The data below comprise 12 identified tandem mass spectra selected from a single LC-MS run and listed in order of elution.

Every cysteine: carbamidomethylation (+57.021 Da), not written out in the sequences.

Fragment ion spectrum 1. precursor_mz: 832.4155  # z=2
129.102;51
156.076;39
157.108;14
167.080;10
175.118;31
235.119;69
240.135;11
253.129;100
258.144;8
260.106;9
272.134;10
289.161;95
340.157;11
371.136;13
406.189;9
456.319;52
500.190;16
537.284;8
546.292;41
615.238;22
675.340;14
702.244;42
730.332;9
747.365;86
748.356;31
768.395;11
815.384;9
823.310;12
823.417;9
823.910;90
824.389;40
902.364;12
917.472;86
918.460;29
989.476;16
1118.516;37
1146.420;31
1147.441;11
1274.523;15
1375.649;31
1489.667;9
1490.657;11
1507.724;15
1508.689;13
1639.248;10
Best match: RLSSTSDIEEKENR
Probability: 90%
Peak annotations: {"175.118": "y_1", "289.161": "y_2", "546.292": "y_4", "675.340": "y_5", "917.472": "y_7", "1507.724": "y_13", "747.365": "b_7", "989.476": "b_9", "1118.516": "b_10", "1375.649": "b_12", "157.108": "y_1-H2O", "272.134": "y_2-NH3", "730.332": "b_7-NH3", "823.417": "prec-H2O++", "823.910": "prec-NH3++", "240.135": "int EK-H2O", "258.144": "int EK"}

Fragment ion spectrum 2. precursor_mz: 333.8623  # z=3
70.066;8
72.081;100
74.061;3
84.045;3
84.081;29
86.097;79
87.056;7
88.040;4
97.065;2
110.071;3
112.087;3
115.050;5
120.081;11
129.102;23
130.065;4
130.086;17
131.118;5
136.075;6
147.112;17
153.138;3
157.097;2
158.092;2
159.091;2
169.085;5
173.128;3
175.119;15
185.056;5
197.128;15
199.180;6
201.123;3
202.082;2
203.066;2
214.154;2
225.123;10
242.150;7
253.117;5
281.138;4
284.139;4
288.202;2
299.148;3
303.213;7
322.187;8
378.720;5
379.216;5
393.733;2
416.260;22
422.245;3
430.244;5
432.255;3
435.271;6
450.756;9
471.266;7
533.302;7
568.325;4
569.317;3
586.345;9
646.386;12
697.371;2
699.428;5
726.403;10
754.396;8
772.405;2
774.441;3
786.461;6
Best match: VGGSIRPWK
Probability: 99%
Peak annotations: {"147.112": "y_1", "74.061": "y_1++", "430.244": "y_3", "586.345": "y_4", "699.428": "y_5", "786.461": "y_6", "393.733": "y_6++", "422.245": "y_7++", "450.756": "y_8++", "157.097": "b_2", "130.086": "y_1-NH3", "569.317": "y_4-NH3", "129.102": "a_2", "87.056": "int GG-CO", "115.050": "int GG", "173.128": "int SI-CO", "201.123": "int SI", "202.082": "int GGS", "284.139": "int PW", "70.066": "immonium P", "72.081": "immonium V", "84.081": "immonium K-NH3", "86.097": "immonium L/I", "112.087": "immonium R-NH3", "159.091": "immonium W"}

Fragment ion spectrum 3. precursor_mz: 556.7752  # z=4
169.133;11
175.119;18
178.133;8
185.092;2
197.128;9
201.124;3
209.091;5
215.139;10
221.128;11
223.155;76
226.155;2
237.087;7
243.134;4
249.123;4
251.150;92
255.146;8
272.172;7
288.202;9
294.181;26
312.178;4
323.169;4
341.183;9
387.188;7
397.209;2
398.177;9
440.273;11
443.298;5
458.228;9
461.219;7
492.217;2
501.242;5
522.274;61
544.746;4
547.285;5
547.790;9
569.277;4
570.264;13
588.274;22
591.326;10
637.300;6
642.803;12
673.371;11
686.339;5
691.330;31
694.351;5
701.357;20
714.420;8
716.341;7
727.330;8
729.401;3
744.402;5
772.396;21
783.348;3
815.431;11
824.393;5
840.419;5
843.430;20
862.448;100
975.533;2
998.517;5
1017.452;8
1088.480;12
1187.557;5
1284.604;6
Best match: RQSESIAAPPVASEDMDKHR
Probability: 99%
Peak annotations: {"175.119": "y_1", "312.178": "y_2", "440.273": "y_3", "686.339": "y_5", "1017.452": "y_8", "1088.480": "y_9", "544.746": "y_9++", "1187.557": "y_10", "1284.604": "y_11", "642.803": "y_11++", "691.330": "y_12++", "461.219": "y_12+++", "501.242": "b_4", "588.274": "b_5", "701.357": "b_6", "772.396": "b_7", "843.430": "b_8", "783.348": "y_6-H2O", "570.264": "b_5-H2O", "744.402": "a_7", "815.431": "a_8", "387.188": "int VASE"}
Further peaks fit a co-eluting peptide: HLPKDPMFK (2+, m/z 556.80): b_2 251.150, y_2 294.181, y_4 522.274, b_5 591.326, y_5 637.300, y_7 862.448, y_8 975.533

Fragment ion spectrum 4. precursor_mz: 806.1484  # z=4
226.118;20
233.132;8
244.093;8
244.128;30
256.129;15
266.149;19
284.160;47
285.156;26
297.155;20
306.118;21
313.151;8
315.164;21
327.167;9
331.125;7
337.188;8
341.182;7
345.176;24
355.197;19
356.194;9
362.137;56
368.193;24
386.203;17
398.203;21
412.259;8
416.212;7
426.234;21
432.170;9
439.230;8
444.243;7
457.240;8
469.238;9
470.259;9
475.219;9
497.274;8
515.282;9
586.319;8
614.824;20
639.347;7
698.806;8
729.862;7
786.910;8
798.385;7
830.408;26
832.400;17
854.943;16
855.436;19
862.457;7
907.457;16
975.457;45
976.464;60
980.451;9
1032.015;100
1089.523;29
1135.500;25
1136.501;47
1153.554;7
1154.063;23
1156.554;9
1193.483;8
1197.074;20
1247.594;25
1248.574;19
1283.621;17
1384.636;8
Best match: VTTAAAAAATSQDPEQHLTELREPASGTNQR
Probability: 90%
Peak annotations: {"830.408": "y_8", "614.824": "y_11++", "729.862": "y_13++", "854.943": "y_15++", "1032.015": "y_18++", "1089.523": "y_19++", "1153.554": "y_20++", "1197.074": "y_21++", "798.385": "y_21+++", "1247.594": "y_22++", "444.243": "b_5", "515.282": "b_6", "586.319": "b_7", "284.160": "b_3-H2O", "355.197": "b_4-H2O", "426.234": "b_5-H2O", "497.274": "b_6-H2O", "639.347": "b_8-H2O", "226.118": "int TAA-H2O", "244.128": "int TAA", "256.129": "int PAS", "285.156": "int AAAA", "313.151": "int PASG", "315.164": "int TAAA", "331.125": "int SQD", "345.176": "int TTAA", "432.170": "int TSQD"}

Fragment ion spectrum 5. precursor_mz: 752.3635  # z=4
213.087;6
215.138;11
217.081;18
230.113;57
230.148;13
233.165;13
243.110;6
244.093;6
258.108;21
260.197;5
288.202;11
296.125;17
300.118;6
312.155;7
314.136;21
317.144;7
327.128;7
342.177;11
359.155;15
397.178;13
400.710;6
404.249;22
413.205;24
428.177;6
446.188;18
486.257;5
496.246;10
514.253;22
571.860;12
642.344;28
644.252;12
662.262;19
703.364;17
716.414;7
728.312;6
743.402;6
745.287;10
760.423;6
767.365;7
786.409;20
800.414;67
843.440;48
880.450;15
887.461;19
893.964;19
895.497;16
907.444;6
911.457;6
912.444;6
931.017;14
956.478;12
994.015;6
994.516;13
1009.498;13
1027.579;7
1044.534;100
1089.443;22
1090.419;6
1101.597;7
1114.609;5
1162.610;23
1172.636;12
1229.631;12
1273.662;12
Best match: TQSESETQESLTPSEVTKPFPPSDASVK
Probability: 90%
Peak annotations: {"404.249": "y_4", "703.364": "y_7", "800.414": "y_8", "400.710": "y_8++", "1044.534": "y_10", "1172.636": "y_11", "1273.662": "y_12", "843.440": "y_16++", "893.964": "y_17++", "994.015": "y_19++", "230.113": "b_2", "317.144": "b_3", "446.188": "b_4", "662.262": "b_6", "514.253": "y_10-NH3++", "786.409": "y_15-NH3++", "213.087": "b_2-NH3", "300.118": "b_3-NH3", "428.177": "b_4-H2O", "644.252": "b_6-H2O", "1089.443": "b_10-H2O", "1090.419": "b_10-NH3", "215.138": "int LT", "217.081": "int SE", "230.148": "int TK", "258.108": "int QE", "296.125": "int PSE-H2O", "314.136": "int PSE", "359.155": "int ETQ", "413.205": "int PSEV", "642.344": "int PSEVTK", "994.516": "y_19++ 13C"}

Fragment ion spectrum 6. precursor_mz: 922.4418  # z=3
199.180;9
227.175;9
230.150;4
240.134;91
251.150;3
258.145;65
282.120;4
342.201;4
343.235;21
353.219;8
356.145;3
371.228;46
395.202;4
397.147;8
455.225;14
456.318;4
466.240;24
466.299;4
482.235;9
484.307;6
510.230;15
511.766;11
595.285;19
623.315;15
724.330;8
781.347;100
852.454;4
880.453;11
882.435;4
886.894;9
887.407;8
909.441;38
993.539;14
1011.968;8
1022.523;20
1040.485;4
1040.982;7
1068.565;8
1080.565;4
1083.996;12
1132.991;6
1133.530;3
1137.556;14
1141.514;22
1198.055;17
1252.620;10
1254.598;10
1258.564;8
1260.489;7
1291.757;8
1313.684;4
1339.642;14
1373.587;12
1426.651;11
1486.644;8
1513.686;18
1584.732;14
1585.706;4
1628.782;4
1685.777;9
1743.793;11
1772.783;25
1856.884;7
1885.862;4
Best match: GSIILDSGHLSTASSSDDLKGEEGSFR
Probability: 99%
Peak annotations: {"466.240": "y_4", "595.285": "y_5", "724.330": "y_6", "781.347": "y_7", "909.441": "y_8", "455.225": "y_8++", "1022.523": "y_9", "511.766": "y_9++", "1137.556": "y_10", "1426.651": "y_13", "1513.686": "y_14", "1584.732": "y_15", "1685.777": "y_16", "1772.783": "y_17", "886.894": "y_17++", "1885.862": "y_18", "1011.968": "y_19++", "1040.485": "y_20++", "1083.996": "y_21++", "1141.514": "y_22++", "1198.055": "y_23++", "1254.598": "y_24++", "258.145": "b_3", "371.228": "b_4", "484.307": "b_5", "880.453": "b_9", "993.539": "b_10", "1080.565": "b_11", "1628.782": "b_17", "1743.793": "b_18", "1856.884": "b_19", "1132.991": "y_22-NH3++", "240.134": "b_3-H2O", "353.219": "b_4-H2O", "466.299": "b_5-H2O", "230.150": "a_3", "343.235": "a_4", "456.318": "a_5", "852.454": "a_9", "199.180": "int II-CO", "227.175": "int II", "251.150": "int HL", "282.120": "int SGH", "342.201": "int ILD", "395.202": "int SGHL", "397.147": "int DSGH", "1040.982": "y_20++ 13C"}

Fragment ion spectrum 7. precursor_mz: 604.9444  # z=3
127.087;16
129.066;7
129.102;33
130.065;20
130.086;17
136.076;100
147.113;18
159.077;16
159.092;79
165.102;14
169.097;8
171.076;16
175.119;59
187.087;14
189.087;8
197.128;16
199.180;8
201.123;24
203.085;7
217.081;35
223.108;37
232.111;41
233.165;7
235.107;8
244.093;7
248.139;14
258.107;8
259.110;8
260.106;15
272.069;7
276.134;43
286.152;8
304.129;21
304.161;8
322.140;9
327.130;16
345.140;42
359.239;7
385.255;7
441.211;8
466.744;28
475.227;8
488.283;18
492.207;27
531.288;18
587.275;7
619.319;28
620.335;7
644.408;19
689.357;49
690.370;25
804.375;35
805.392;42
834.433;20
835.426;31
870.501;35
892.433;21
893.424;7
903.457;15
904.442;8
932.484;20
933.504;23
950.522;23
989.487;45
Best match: ASYASTDQPSWMELAR
Probability: 99%
Peak annotations: {"175.119": "y_1", "359.239": "y_3", "488.283": "y_4", "619.319": "y_5", "892.433": "y_7", "989.487": "y_8", "159.077": "b_2", "322.140": "b_3", "304.129": "b_3-H2O", "327.130": "int TDQ-H2O", "345.140": "int TDQ", "136.076": "immonium Y", "159.092": "immonium W"}

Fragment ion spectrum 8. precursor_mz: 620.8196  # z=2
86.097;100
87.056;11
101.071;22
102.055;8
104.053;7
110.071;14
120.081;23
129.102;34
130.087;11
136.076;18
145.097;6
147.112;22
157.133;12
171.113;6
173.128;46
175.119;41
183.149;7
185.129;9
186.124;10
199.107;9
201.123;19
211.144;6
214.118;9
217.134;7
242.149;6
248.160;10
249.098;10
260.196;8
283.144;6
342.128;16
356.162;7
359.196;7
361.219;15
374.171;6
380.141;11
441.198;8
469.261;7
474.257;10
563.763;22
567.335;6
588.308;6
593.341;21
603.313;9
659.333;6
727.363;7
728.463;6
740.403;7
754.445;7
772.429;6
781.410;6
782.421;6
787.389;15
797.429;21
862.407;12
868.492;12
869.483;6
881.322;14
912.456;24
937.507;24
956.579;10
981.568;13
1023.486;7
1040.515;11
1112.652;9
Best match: SLQDGFGFTLR
Probability: 99%
Peak annotations: {"175.119": "y_1", "593.341": "y_5", "740.403": "y_6", "797.429": "y_7", "912.456": "y_8", "1040.515": "y_9", "201.123": "b_2", "1023.486": "y_9-NH3", "173.128": "a_2", "86.097": "immonium L/I", "101.071": "immonium Q", "120.081": "immonium F"}
Further peaks fit a co-eluting peptide: KGVDLLQNLIK (2+, m/z 620.88): y_1 147.112, b_2 186.124, y_2 260.196, y_6 728.463, b_7 754.445, b_8 868.492, y_8 956.579, b_9 981.568

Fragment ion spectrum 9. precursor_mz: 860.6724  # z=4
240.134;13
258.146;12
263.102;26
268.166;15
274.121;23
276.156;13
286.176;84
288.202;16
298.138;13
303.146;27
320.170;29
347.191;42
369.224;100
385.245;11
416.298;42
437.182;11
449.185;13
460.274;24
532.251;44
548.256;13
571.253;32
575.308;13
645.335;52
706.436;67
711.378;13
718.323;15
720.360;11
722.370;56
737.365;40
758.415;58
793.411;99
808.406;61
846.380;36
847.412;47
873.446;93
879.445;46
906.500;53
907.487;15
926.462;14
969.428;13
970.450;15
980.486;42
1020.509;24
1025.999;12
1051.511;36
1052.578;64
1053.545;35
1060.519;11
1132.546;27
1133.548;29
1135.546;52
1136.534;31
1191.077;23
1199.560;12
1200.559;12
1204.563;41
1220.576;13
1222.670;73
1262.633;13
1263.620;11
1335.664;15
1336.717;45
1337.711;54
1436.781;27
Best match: YRPDLIDFDSLDEQNVEKNNQLAFDIAEK
Probability: 99%
Peak annotations: {"276.156": "y_2", "347.191": "y_3", "460.274": "y_4", "575.308": "y_5", "722.370": "y_6", "793.411": "y_7", "906.500": "y_8", "1262.633": "y_11", "320.170": "b_2", "532.251": "b_4", "645.335": "b_5", "758.415": "b_6", "873.446": "b_7", "1020.509": "b_8", "1135.546": "b_9", "1335.664": "b_11", "258.146": "y_2-H2O", "303.146": "b_2-NH3", "1204.563": "b_10-H2O"}

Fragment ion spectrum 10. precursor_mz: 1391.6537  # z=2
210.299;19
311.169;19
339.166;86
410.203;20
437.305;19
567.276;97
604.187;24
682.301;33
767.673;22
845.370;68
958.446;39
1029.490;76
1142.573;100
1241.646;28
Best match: [-17.0265]-QQVAPM[+15.9949]DDETGKELVLALYDYQEK
Probability: 90%
Peak annotations: {"567.276": "y_4", "682.301": "y_5", "845.370": "y_6", "958.446": "y_7", "1029.490": "y_8", "1142.573": "y_9", "1241.646": "y_10", "339.166": "b_3", "410.203": "b_4", "311.169": "a_3", "604.187": "int PM[+15.9949]DDE"}

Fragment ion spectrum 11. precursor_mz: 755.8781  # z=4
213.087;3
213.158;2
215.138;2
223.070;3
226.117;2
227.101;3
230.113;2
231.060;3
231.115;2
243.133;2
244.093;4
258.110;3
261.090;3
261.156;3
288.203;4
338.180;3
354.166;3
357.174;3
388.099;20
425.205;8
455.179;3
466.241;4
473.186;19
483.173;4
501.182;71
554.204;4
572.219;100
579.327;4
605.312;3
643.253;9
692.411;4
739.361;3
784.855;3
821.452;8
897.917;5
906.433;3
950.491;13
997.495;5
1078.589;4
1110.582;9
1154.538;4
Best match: SSSIHKLEDLVQESMEEKEELLQYR
Probability: 90%
Peak annotations: {"338.180": "y_2", "466.241": "y_3", "579.327": "y_4", "692.411": "y_5", "821.452": "y_6", "950.491": "y_7", "1078.589": "y_8", "906.433": "y_14++", "997.495": "b_9", "1110.582": "b_10", "897.917": "y_14-NH3++", "244.093": "b_3-H2O", "357.174": "b_4-H2O"}

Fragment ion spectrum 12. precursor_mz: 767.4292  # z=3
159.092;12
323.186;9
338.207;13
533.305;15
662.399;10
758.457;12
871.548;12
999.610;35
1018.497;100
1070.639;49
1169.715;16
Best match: [-17.0265]-QILAVHLLQAVLPSWDKTER
Probability: 90%
Peak annotations: {"533.305": "y_4", "1018.497": "y_8", "338.207": "b_3", "323.186": "b_6++", "758.457": "b_7", "871.548": "b_8", "999.610": "b_9", "1070.639": "b_10", "1169.715": "b_11", "159.092": "immonium W"}

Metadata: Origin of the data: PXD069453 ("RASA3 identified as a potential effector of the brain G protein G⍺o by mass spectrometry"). The specimen is from Mus musculus. The sample: material: whole brain lysate immunoprecipitate; treatment: control IgG IP; extract: gel plug in-gel tryptic digest. Protease: trypsin. Acquisition instrument: Q Exactive Plus.